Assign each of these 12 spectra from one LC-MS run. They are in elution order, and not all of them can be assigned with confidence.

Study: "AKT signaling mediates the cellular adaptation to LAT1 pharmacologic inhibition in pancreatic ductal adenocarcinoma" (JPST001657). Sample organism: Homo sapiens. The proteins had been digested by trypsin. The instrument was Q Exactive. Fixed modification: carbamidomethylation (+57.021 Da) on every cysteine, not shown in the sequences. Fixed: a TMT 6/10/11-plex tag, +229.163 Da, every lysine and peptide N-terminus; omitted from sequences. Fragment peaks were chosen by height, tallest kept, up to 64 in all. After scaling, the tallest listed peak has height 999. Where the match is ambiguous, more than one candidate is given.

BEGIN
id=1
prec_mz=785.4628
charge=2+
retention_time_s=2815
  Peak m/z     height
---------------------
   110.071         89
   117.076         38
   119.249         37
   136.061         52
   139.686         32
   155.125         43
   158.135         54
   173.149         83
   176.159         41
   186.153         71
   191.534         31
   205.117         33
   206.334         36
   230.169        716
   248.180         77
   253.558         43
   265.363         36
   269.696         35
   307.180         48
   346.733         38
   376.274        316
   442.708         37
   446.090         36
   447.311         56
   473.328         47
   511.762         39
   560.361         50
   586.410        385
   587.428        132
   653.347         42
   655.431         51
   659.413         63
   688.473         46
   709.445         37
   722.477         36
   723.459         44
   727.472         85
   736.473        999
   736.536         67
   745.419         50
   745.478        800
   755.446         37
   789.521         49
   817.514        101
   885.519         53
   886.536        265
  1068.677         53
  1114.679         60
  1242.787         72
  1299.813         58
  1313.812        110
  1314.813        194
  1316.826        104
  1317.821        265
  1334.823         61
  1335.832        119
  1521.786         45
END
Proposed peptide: KTES[Phospho]PIK, near certain
Modifications: phosphorylation on S4; Theoretical neutral mass: 1568.9147 Da; Explained intensity: 46%; From protein: ATPase MORC2 (MORC2, Q9Y6X9); Location: 722-728
Marked peaks:
- 230.17: cleaved tag
- 376.27: y(1)
- 586.41: y(3)
- 587.43: b(1)
- 655.43: y(4)-H3PO4
- 688.47: b(2)
- 736.47: parent-H3PO4++
- 789.52: a(3)
- 817.51: b(3)
- 885.52: y(6)-H3PO4
- 886.54: b(4)-H3PO4

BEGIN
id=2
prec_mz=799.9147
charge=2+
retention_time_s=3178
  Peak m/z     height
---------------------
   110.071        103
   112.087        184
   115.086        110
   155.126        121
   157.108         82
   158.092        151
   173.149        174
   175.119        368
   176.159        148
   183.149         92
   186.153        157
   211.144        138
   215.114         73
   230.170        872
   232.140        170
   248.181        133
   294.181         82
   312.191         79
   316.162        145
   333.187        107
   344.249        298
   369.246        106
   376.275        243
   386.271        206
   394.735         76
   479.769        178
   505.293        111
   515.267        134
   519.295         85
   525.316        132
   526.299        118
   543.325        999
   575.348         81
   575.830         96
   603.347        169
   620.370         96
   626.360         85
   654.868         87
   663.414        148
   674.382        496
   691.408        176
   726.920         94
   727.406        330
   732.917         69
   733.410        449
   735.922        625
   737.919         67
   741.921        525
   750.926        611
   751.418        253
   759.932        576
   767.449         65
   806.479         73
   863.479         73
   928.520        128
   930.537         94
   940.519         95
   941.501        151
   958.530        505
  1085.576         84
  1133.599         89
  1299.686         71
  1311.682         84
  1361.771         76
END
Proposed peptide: RSFAPST[Phospho]PLTGR, near certain
Modifications: phosphorylation on T7; Theoretical neutral mass: 1597.8180 Da; Explained intensity: 49%; From protein: Retinoblastoma-like protein 1 (RBL1, P28749); Location: 363-374
Marked peaks:
- 112.09: immonium R-NH3
- 157.11: y(1)-H2O
- 158.09: y(1)-NH3
- 175.12: y(1)
- 215.11: y(2)-NH3
- 230.17: cleaved tag
- 232.14: y(2)
- 294.18: int(PLT-H2O)
- 312.19: int(PLT)
- 316.16: y(3)-NH3
- 333.19: y(3)
- 386.27: b(1)
- 479.77: b(7)-H3PO4++
- 525.32: y(5)-H2O
- 526.30: y(5)-NH3
- 543.33: y(5)
- 603.35: b(3)-NH3
- 620.37: b(3)
- 626.36: y(6)-H3PO4
- 663.41: a(4)
- 674.38: b(4)-NH3
- 691.41: b(4)
- 750.93: parent-H3PO4++
- 958.53: b(7)-H3PO4

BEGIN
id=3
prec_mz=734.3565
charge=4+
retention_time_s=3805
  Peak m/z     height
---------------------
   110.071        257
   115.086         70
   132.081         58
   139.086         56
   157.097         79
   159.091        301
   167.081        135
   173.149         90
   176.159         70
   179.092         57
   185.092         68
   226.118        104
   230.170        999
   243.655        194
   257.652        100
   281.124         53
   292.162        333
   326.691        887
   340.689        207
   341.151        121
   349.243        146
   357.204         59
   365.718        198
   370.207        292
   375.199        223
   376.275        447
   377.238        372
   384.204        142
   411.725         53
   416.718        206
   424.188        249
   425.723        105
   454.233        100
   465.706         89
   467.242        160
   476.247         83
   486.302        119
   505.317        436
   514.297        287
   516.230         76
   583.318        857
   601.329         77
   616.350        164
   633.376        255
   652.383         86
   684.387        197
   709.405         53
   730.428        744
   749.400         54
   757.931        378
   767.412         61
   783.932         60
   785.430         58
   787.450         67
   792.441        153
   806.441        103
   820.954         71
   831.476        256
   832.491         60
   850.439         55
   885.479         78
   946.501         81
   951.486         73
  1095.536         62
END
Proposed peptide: FHS[Phospho]PSTTWS[Phospho]PNKDTPQEK, very likely
Modifications: phosphorylation on S3 and phosphorylation on S9; Theoretical neutral mass: 2933.3970 Da; Explained intensity: 70%; From protein: Protein SCAF11 (SCAF11, Q99590); Location: 794-811
Marked peaks:
- 110.07: immonium H
- 157.10: int(PS-CO)
- 159.09: immonium W
- 167.08: int(PS-H2O)
- 185.09: int(PS)
- 226.12: int(PQ)
- 230.17: cleaved tag
- 257.65: b(2)++
- 292.16: b(3)-H3PO4++
- 340.69: b(4)-H3PO4++
- 341.15: b(3)++
- 349.24: a(1)
- 357.20: y(4)-NH3++
- 365.72: y(4)++
- 376.28: y(1)
- 377.24: b(1)
- 384.20: b(5)-H3PO4++
- 424.19: b(5)-H2O++
- 486.30: a(2)
- 505.32: y(2)
- 514.30: b(2)
- 583.32: b(3)-H3PO4
- 616.35: y(3)-NH3
- 633.38: y(3)
- 652.38: y(7)++
- 684.39: int(PNKD)
- 709.41: y(8)++
- 730.43: y(4)
- 757.93: y(9)++
- 785.43: int(PNKDT)
- 792.44: y(10)-H3PO4++
- 831.48: y(5)
- 885.48: y(11)-H3PO4++
- 946.50: y(6)

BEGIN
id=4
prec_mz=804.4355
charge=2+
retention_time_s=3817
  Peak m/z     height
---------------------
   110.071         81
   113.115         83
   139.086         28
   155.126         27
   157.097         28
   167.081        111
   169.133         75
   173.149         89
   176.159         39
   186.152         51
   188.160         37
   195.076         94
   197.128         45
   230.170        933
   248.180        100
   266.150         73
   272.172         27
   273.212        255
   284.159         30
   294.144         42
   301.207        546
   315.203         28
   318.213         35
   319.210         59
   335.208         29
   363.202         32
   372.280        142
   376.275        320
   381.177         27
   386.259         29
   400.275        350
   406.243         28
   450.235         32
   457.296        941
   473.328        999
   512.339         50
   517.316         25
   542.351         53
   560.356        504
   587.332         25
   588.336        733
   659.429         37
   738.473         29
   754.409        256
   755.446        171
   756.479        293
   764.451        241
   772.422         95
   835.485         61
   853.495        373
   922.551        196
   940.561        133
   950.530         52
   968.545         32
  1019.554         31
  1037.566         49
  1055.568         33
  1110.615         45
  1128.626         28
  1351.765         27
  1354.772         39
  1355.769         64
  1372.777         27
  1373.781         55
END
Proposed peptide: AVGMPS[Phospho]PVSPK, near certain
Modifications: phosphorylation on S6; Theoretical neutral mass: 1606.8560 Da; Explained intensity: 75%; From protein: AF4/FMR2 family member 4 (AFF4, Q9UHB7); Location: 1050-1060
Marked peaks:
- 157.10: int(VG)
- 169.13: int(PV-CO)
- 197.13: int(PV)
- 230.17: cleaved tag
- 266.15: int(PVS-H2O)
- 273.21: a(1)
- 284.16: int(PVS)
- 301.21: b(1)
- 372.28: a(2)
- 376.28: y(1)
- 400.28: b(2)
- 457.30: b(3)
- 473.33: y(2)
- 542.35: y(3)-H2O
- 560.36: y(3)
- 588.34: b(4)
- 659.43: y(4)
- 738.47: y(5)-H2O
- 754.41: b(6)-H3PO4
- 755.45: parent-H3PO4++
- 756.48: y(5)
- 922.55: y(7)-H3PO4
- 950.53: b(8)-H3PO4
- 1037.57: b(9)-H3PO4
- 1110.62: y(9)-H3PO4

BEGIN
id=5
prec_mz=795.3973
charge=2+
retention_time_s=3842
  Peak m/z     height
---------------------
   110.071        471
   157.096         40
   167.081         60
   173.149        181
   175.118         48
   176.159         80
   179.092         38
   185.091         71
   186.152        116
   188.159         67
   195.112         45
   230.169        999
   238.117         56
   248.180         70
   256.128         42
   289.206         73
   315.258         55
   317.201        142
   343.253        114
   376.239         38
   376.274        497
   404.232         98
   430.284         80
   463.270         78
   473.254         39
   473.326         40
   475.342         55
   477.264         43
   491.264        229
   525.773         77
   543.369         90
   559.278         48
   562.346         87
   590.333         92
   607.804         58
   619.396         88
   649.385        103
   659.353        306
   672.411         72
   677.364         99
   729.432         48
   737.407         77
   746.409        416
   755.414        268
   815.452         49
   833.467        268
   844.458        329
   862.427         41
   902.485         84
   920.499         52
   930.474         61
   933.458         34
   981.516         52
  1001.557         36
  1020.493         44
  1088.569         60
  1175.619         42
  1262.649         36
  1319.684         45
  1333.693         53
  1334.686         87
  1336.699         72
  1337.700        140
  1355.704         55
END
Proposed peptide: SSSVS[Phospho]PSSWK, very likely
Modifications: phosphorylation on S5; Theoretical neutral mass: 1588.7904 Da; Explained intensity: 50%; From protein: Chromosome alignment-maintaining phosphoprotein 1 (CHAMP1, Q96JM3); Location: 372-381
Marked peaks:
- 230.17: cleaved tag
- 289.21: a(1)
- 317.20: b(1)
- 376.24: a(2)
- 376.27: y(1)
- 404.23: b(2)
- 463.27: a(3)
- 473.25: b(3)-H2O
- 491.26: b(3)
- 562.35: y(2)
- 590.33: b(4)
- 649.39: y(3)
- 659.35: b(5)-H3PO4
- 746.41: parent-H3PO4++
- 815.45: y(5)-H2O
- 833.47: y(5)
- 902.49: y(6)-H3PO4
- 930.47: b(8)-H3PO4
- 1001.56: y(7)-H3PO4
- 1175.62: y(9)-H3PO4

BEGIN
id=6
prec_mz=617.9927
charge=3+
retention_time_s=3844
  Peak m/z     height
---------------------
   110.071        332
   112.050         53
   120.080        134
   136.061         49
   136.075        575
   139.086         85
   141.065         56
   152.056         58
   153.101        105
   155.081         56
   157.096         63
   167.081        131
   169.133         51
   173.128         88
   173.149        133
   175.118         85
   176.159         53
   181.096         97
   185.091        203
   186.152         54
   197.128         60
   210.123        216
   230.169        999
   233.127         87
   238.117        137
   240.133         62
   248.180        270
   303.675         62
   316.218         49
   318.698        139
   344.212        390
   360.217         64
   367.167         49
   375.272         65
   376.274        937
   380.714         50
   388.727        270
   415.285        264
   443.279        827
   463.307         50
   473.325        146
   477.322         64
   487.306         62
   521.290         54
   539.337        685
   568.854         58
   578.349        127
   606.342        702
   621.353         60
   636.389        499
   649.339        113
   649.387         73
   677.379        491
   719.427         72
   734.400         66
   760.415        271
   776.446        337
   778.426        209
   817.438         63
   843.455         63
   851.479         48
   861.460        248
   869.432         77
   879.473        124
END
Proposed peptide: NVYATTVGT[Phospho]PYK, near certain
Modifications: phosphorylation on T9; Theoretical neutral mass: 1850.9585 Da; Explained intensity: 69%; From protein: Golgin subfamily A member 4 (GOLGA4, Q13439); Location: 2146-2157
Marked peaks:
- 136.08: immonium Y
- 157.10: int(VG)
- 230.17: cleaved tag
- 316.22: a(1)
- 318.70: y(3)++
- 344.21: b(1)
- 360.22: y(4)-H3PO4++
- 376.27: y(1)
- 388.73: y(5)-H3PO4++
- 415.29: a(2)
- 443.28: b(2)
- 539.34: y(2)
- 578.35: a(3)
- 606.34: b(3)
- 636.39: y(3)
- 649.39: a(4)
- 677.38: b(4)
- 719.43: y(4)-H3PO4
- 760.42: b(5)-H2O
- 776.45: y(5)-H3PO4
- 778.43: b(5)
- 851.48: a(6)
- 861.46: b(6)-H2O
- 879.47: b(6)

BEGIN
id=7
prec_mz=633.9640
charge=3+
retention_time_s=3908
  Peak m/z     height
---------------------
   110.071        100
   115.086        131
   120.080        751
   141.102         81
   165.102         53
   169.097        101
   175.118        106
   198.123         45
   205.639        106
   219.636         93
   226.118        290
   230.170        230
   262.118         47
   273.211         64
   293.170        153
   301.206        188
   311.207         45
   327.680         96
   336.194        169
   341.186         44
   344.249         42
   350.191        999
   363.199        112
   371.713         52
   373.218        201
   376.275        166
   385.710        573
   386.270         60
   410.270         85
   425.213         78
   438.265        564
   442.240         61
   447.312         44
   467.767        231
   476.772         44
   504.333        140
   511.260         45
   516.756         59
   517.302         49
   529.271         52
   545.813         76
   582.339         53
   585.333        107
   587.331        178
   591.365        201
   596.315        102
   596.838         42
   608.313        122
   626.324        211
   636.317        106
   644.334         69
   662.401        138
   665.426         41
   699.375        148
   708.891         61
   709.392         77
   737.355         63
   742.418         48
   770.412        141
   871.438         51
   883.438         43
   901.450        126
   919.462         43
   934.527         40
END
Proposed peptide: AHFNAMFQPSS[Phospho]PTR, very likely; or AHFNAMFQPS[Phospho]SPTR, long shot
Same sequence; the site is what is uncertain.
Modifications: phosphorylation on S11; Theoretical neutral mass: 1898.8702 Da; Explained intensity: 62%; From protein: General transcription factor 3C polypeptide 2 (GTF3C2, Q8WUA4); Location: 883-896
Marked peaks, taking the likeliest candidate:
- 110.07: immonium H
- 120.08: immonium F
- 175.12: y(1)
- 198.12: int(QP-CO)
- 219.64: b(2)++
- 226.12: int(QP)
- 230.17: cleaved tag
- 262.12: int(FN)
- 273.21: a(1)
- 293.17: b(3)++
- 301.21: b(1)
- 341.19: b(4)-H2O++
- 350.19: b(4)++
- 373.22: y(3)
- 385.71: b(5)++
- 410.27: a(2)
- 438.27: b(2)
- 442.24: y(4)-H3PO4
- 529.27: y(5)-H3PO4
- 585.33: b(3)
- 626.32: y(6)-H3PO4
- 699.38: b(4)
- 742.42: a(5)
- 770.41: b(5)
- 883.44: b(6)-H2O
- 901.45: b(6)

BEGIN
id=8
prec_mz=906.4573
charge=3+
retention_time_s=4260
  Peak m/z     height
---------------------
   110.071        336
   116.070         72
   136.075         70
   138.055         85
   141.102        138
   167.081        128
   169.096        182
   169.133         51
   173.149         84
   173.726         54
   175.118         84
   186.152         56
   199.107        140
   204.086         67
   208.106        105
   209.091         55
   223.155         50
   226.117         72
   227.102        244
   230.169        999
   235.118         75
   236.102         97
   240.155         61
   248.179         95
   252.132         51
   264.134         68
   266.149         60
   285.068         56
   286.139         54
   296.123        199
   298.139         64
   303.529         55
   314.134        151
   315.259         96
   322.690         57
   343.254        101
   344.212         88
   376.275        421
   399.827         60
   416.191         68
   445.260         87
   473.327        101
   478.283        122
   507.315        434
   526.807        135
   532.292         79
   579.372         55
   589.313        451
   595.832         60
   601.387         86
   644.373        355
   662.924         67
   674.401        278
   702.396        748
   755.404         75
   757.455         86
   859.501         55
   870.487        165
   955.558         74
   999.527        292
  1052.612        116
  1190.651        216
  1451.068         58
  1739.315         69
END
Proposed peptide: NTSGLPAEPESVSS[Phospho]PPTLHMK, likely; or NTSGLPAEPES[Phospho]VSSPPTLHMK, long shot; or NTSGLPAEPESVS[Phospho]SPPTLHMK, long shot
Same sequence; the site is what is uncertain.
From protein: MAX gene-associated protein (MGA, Q8IWI9); Location: 2950-2970
Marked peaks, taking the likeliest candidate:
- 110.07: immonium H
- 141.10: int(PA-CO)
- 169.10: int(PA)
- 199.11: int(PT)
- 209.09: int(EP-H2O)
- 227.10: int(EP)
- 230.17: cleaved tag
- 296.12: int(PES-H2O)
- 298.14: int(PAE)
- 314.13: int(PES)
- 322.69: y(3)++
- 344.21: b(1)
- 376.28: y(1)
- 445.26: b(2)
- 478.28: y(6)++
- 507.32: y(2)
- 526.81: y(7)++
- 532.29: b(3)
- 589.31: b(4)
- 644.37: y(3)
- 674.40: a(5)
- 702.40: b(5)
- 757.46: y(4)
- 870.49: b(7)
- 955.56: y(6)
- 999.53: b(8)
- 1052.61: y(7)

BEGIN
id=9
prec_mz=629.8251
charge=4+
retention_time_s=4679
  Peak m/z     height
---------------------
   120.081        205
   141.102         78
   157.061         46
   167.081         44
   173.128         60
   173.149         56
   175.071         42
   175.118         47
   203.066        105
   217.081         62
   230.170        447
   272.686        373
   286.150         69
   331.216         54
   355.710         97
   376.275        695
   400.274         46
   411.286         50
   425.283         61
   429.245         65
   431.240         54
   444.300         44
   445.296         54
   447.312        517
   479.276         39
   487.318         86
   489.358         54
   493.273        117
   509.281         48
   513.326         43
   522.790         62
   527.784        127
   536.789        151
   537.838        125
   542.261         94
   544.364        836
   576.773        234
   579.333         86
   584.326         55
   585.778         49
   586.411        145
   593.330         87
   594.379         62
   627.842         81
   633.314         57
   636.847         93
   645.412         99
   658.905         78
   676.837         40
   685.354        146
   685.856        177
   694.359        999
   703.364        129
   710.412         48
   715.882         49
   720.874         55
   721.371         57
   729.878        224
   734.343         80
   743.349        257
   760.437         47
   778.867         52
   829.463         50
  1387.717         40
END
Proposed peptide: TRPGS[Phospho]FQSLSDALSDTPAK, near certain
Modifications: phosphorylation on S5; Theoretical neutral mass: 2515.2725 Da; Explained intensity: 73%; From protein: Spermatogenesis-defective protein 39 homolog (VIPAS39, Q9H9C1); Location: 117-135
Marked peaks:
- 120.08: immonium F
- 175.07: int(SD-CO)
- 203.07: int(SD)
- 217.08: int(DT)
- 230.17: cleaved tag
- 272.69: y(3)++
- 331.22: b(1)
- 355.71: b(5)-H3PO4++
- 376.28: y(1)
- 429.25: b(6)-H3PO4++
- 447.31: y(2)
- 487.32: b(2)
- 493.27: b(7)-H3PO4++
- 536.79: b(8)-H3PO4++
- 542.26: b(7)++
- 544.36: y(3)
- 576.77: b(8)-H2O++
- 585.78: b(8)++
- 593.33: b(9)-H3PO4++
- 633.31: b(9)-H2O++
- 636.85: b(10)-H3PO4++
- 645.41: y(4)
- 676.84: b(10)-H2O++
- 694.36: b(11)-H3PO4++
- 710.41: b(5)-H3PO4
- 729.88: b(12)-H3PO4++
- 734.34: b(11)-H2O++
- 743.35: b(11)++
- 760.44: y(5)
- 778.87: b(12)++
- 829.46: y(6)-H2O
- 1387.72: b(11)-H3PO4

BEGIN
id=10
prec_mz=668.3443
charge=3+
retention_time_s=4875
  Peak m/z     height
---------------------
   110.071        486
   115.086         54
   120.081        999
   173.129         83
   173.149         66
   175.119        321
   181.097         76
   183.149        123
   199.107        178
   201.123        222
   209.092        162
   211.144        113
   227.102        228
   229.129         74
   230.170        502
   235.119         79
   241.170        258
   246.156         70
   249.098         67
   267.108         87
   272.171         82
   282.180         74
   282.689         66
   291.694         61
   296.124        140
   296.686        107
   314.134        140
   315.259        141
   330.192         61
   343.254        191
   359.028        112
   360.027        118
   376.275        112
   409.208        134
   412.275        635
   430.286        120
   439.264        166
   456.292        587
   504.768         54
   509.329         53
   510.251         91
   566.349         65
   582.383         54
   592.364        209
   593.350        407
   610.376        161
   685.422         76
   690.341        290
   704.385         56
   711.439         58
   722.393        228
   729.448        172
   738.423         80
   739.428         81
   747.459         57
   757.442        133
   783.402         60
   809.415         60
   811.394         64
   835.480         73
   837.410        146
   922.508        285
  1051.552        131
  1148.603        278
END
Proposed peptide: LS[Phospho]PTFPESIEHPLAR, near certain
Modifications: phosphorylation on S2; Theoretical neutral mass: 2002.0128 Da; Explained intensity: 77%; From protein: RNA-binding E3 ubiquitin-protein ligase MEX3C (MEX3C, Q5U5Q3); Location: 544-558
Marked peaks:
- 110.07: immonium H
- 120.08: immonium F
- 173.13: int(SI-CO)
- 175.12: y(1)
- 181.10: int(PT-H2O)
- 183.15: int(PL-CO)
- 199.11: int(PT)
- 201.12: int(SI)
- 209.09: int(PE-H2O)
- 211.14: int(PL)
- 227.10: int(PE)
- 229.13: y(2)-NH3
- 230.17: cleaved tag
- 235.12: int(HP)
- 246.16: y(2)
- 249.10: int(EH-H2O)
- 267.11: int(EH)
- 282.18: int(PLA)
- 296.12: int(PES-H2O)
- 314.13: int(PES)
- 315.26: a(1)
- 343.25: b(1)
- 412.28: b(2)-H3PO4
- 439.26: y(4)-NH3
- 456.29: y(4)
- 509.33: b(3)-H3PO4
- 510.25: b(2)
- 593.35: y(5)
- 610.38: b(4)-H3PO4
- 690.34: b(4)-H2O
- 704.39: y(6)-H2O
- 722.39: y(6)
- 757.44: b(5)-H3PO4
- 835.48: y(7)
- 837.41: b(5)-H2O
- 922.51: y(8)
- 1051.55: y(9)
- 1148.60: y(10)

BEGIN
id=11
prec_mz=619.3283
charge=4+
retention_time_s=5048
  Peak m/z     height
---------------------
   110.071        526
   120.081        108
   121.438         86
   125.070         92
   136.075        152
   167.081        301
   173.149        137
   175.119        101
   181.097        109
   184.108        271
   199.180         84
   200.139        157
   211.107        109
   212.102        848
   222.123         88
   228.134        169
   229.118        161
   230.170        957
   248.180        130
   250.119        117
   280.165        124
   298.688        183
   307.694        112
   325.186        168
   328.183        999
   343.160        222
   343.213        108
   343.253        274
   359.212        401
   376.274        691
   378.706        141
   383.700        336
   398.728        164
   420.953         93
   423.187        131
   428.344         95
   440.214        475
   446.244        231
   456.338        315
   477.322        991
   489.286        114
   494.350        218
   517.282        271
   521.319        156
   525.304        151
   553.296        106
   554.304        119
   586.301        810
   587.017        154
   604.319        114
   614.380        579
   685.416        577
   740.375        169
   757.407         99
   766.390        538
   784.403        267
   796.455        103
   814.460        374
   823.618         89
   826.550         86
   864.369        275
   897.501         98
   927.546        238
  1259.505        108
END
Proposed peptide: ESAS[Phospho]PTIPNLDLLEAHTK, very likely; or ESASPT[Phospho]IPNLDLLEAHTK, long shot
Same sequence; the site is what is uncertain.
Modifications: phosphorylation on S4; Theoretical neutral mass: 2473.2871 Da; Explained intensity: 63%; From protein: Lysine-specific demethylase PHF2 (PHF2, O75151); Location: 536-553
Marked peaks, taking the likeliest candidate:
- 110.07: immonium H
- 184.11: int(PN-CO)
- 200.14: int(NL-CO)
- 212.10: int(PN)
- 228.13: int(NL)
- 229.12: int(LD)
- 230.17: cleaved tag
- 298.69: y(3)-H2O++
- 307.69: y(3)++
- 325.19: int(IPN)
- 343.16: int(NLD)
- 343.21: y(4)++
- 359.21: b(1)
- 376.27: y(1)
- 398.73: y(5)-H2O++
- 440.21: int(PNLD)
- 446.24: b(2)
- 477.32: y(2)
- 489.29: a(3)
- 517.28: b(3)
- 553.30: int(PNLDL)
- 586.30: b(4)-H3PO4
- 614.38: y(3)
- 685.42: y(4)
- 784.40: b(6)-H3PO4
- 796.46: y(5)-H2O
- 814.46: y(5)
- 864.37: b(6)-H2O
- 927.55: y(6)

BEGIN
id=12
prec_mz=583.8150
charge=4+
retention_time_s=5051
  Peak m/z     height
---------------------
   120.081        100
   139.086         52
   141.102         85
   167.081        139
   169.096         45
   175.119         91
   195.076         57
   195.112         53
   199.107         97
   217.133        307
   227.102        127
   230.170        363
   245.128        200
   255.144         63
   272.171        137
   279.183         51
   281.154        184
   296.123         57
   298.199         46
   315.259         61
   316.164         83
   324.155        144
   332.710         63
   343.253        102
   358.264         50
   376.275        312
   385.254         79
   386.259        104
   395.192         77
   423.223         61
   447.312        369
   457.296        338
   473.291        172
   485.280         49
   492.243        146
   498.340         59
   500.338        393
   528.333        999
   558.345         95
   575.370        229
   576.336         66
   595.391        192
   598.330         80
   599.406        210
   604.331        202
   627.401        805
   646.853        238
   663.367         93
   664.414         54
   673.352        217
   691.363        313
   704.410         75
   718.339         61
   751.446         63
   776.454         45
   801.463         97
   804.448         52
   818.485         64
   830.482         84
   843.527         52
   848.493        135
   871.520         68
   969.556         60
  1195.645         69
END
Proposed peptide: LGGAVPFAPPEVS[Phospho]PEQAK, near certain
Modifications: phosphorylation on S13; Theoretical neutral mass: 2331.2281 Da; Explained intensity: 67%; From protein: Uncharacterized protein FLJ45252 (Q6ZSR9); Location: 81-98
Marked peaks:
- 120.08: immonium F
- 141.10: int(AP-CO)
- 169.10: int(AP)
- 195.11: int(PP)
- 199.11: int(PE-CO)
- 217.13: int(PF-CO)
- 227.10: int(PE)
- 230.17: cleaved tag
- 245.13: int(PF)
- 315.26: a(1)
- 316.16: int(PFA)
- 324.16: int(PPE)
- 343.25: b(1)
- 358.26: y(1)-H2O
- 376.28: y(1)
- 395.19: int(APPE)
- 423.22: int(PPEV)
- 447.31: y(2)
- 457.30: b(3)
- 485.28: y(7)-H3PO4++
- 500.34: a(4)
- 528.33: b(4)
- 558.35: y(3)-NH3
- 575.37: y(3)
- 598.33: y(9)-H3PO4++
- 599.41: a(5)
- 627.40: b(5)
- 646.85: y(10)-H3PO4++
- 704.41: y(4)
- 801.46: y(5)
- 843.53: a(7)
- 871.52: b(7)
- 969.56: y(7)-H3PO4
- 1195.65: y(9)-H3PO4